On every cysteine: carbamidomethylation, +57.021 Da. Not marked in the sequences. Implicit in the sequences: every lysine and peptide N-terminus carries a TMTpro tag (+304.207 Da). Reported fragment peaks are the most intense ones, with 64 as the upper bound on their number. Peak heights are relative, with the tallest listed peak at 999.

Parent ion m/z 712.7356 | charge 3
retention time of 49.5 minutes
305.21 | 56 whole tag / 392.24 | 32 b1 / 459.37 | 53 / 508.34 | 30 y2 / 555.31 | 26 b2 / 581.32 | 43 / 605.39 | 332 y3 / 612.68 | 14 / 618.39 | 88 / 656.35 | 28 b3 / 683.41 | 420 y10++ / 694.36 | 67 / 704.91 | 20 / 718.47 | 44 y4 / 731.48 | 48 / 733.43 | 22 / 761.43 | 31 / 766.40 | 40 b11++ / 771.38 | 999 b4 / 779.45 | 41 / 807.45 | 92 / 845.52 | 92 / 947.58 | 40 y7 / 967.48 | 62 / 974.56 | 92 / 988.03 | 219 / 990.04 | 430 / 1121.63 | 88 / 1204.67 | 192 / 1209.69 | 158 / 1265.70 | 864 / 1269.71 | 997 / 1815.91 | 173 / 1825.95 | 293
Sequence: SYTDYRVGTALPGK - secure
Modified residues: only the fixed ones; Molecular formula: C84[13C]14H156N20[15N]4O28; Theoretical neutral mass: 2135.1872 Da; Precursor mass error: -1.0 ppm; Intensity explained: 33%; Bonds covered: 8 of 13; Observed mass: 2135.185 Da; Residues the ladder does not order: Y5-V7, G8-A10, G13-K14

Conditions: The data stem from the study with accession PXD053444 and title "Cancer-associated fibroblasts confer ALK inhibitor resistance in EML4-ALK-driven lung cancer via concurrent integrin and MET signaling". The origin of the sample is Homo sapiens. Conditions of this sample: run type: fraction series; extract: whole proteome (no phospho-enrichment); tmt channels: vehicle (DMSO) or ALK inhibitor (AL1), monoculture or coculture with fibroblasts, 4 replicates each; fraction: 19. The peptides come from proteins digested with trypsin. The spectra were recorded on Q Exactive.